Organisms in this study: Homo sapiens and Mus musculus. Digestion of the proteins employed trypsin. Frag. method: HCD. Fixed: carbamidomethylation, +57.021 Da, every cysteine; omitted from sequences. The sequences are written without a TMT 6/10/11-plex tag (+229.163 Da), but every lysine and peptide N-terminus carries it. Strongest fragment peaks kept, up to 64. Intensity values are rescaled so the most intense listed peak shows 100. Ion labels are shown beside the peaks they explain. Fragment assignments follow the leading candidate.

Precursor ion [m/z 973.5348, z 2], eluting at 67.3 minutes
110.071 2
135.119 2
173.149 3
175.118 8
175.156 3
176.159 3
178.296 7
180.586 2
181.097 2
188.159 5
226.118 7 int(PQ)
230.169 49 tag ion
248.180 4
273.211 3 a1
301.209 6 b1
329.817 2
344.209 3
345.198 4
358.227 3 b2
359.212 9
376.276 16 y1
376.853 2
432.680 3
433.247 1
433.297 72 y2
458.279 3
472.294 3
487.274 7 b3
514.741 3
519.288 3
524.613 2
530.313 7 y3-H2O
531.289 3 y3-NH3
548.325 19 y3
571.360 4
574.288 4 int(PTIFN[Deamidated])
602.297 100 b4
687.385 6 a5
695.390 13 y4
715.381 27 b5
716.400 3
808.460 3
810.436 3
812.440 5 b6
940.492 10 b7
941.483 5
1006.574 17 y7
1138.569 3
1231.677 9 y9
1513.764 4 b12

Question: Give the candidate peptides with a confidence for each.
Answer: AGEDIPQPTIFN[Deamidated]GK
P(correct): 99%

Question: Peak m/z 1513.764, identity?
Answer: The ion at m/z 1513.764 is b12, corresponding to the first 12 residues (AGEDIPQPTIFN), charge 1+.

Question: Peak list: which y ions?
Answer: y1, y2, y3, y4, y7 and y9.

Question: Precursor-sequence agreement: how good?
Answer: The deviation from the calculated m/z of 973.5354 is -0.6 ppm.

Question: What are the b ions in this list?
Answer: b1, b2, b3, b4, b5, b6, b7 and b12.